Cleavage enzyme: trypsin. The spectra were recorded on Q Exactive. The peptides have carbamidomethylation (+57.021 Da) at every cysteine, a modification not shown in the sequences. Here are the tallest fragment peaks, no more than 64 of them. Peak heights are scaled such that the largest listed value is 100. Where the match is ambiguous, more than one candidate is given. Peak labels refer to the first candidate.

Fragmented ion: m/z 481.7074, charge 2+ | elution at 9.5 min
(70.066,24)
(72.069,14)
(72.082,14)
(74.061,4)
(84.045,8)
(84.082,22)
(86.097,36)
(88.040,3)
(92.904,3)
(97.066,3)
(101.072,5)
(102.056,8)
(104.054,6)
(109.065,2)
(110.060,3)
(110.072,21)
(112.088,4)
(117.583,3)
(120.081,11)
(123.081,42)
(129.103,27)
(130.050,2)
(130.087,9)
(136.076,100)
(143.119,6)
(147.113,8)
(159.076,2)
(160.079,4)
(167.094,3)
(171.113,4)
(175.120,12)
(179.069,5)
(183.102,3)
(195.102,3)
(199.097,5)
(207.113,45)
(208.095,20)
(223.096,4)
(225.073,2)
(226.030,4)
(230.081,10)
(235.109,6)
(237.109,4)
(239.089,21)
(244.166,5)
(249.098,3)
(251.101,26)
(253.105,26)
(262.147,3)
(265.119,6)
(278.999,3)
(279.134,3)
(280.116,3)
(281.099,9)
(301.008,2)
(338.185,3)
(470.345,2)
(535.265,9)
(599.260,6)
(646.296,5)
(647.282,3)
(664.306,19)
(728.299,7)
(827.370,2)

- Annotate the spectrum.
  y1 +R (175.12), y2 +Y (338.19), y4 +NM(ox) (599.26), y5 +E (728.30), b2 +AY (235.11), y4-CH4SO (535.27), y5-CH4SO (664.31), y6-CH4SO (827.37), a2 (207.11), imm(E-H2O) (84.05), imm(E) (102.06), imm(M) (104.05), imm(R-NH3) (112.09), imm(Y) (136.08)

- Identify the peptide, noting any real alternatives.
  AYENM(ox)YR, fairly high, 95%

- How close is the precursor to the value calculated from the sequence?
  m/z calculated: 481.7055. Resulting error: +4.0 ppm.

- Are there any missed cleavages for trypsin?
  None were missed.

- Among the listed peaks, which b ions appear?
  b2.